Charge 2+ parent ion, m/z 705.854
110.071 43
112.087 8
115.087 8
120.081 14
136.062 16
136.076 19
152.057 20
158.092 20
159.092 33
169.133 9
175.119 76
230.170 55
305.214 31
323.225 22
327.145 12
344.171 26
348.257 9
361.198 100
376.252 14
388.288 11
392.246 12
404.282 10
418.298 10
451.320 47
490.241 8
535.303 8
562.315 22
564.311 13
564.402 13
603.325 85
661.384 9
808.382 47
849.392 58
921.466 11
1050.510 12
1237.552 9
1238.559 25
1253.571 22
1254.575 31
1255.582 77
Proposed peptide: (+304.21)-AADMDLEWR, probability 99%
Chemical formula: C55[13C]7H96N14[15N]2O19S
Monoisotopic mass: 1409.6934 Da
Share of listed intensity explained: 52%
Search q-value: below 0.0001
Order taken from the database: A2-D3, M4-D5
Ions assigned:
110.071 43 none
112.087 8 imm(R-NH3)
115.087 8 none
120.081 14 none
136.062 16 none
136.076 19 none
152.057 20 none
158.092 20 y1-NH3
159.092 33 imm(W)
169.133 9 none
175.119 76 y1
230.170 55 none
305.214 31 tag ion
323.225 22 none
327.145 12 none
344.171 26 y2-NH3
348.257 9 a1
361.198 100 y2
376.252 14 b1
388.288 11 none
392.246 12 none
404.282 10 none
418.298 10 none
451.320 47 none
490.241 8 y3
535.303 8 none
562.315 22 b3
564.311 13 none
564.402 13 none
603.325 85 y4
661.384 9 none
808.382 47 b5
849.392 58 y6
921.466 11 b6
1050.510 12 b7
1237.552 9 none
1238.559 25 none
1253.571 22 none
1254.575 31 none
1255.582 77 none

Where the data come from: Origin (species): Homo sapiens. The proteins had been digested by trypsin. Peptides were fragmented with HCD and the spectra were recorded on Orbitrap Exploris 480.